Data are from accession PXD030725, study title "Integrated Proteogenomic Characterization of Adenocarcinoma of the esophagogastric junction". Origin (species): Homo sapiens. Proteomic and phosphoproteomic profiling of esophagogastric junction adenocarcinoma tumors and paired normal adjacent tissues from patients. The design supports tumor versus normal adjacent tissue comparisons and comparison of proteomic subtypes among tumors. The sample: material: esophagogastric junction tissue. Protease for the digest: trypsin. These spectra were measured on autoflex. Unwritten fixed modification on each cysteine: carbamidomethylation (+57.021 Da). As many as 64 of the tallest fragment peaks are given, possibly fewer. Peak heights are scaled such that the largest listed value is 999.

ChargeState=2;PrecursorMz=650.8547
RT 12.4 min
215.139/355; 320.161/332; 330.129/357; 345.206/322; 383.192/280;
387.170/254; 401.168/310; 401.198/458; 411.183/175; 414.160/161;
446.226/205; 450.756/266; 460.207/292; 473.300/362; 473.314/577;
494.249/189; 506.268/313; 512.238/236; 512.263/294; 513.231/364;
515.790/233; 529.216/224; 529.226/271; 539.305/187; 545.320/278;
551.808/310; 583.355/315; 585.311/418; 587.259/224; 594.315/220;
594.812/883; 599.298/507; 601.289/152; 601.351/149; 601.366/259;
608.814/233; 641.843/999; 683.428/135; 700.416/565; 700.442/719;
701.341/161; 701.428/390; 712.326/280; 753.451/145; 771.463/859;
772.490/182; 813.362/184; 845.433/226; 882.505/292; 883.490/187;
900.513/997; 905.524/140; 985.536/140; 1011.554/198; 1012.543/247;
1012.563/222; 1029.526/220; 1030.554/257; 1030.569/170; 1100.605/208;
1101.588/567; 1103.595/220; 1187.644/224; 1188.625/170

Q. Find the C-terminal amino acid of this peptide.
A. It is lysine (K).

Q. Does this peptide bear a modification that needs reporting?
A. No, there is none to report.

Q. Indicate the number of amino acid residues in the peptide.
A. Its length is 12 residues.

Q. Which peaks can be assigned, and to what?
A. y4 473.314; y5 601.366; y6 700.442; y7 771.463; y8 900.513; y8^2 450.756; y10 1100.605; y11 1187.644; y11^2 594.315; b4 401.198; b6 601.289; y5-18 583.355; y7-18 753.451; y8-18 882.505; y8-17 883.490; y9-18 1011.554; y9-17 1012.543; y9-18^2 506.268; y11-18^2 585.311; b4-18 383.192; b5-18 512.238; parent-18^2 641.843; AEE internal 330.129; AEEA internal 401.168; y9-18 M+1 1012.563

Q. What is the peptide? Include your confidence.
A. LSAEEAVQKPTK, 99%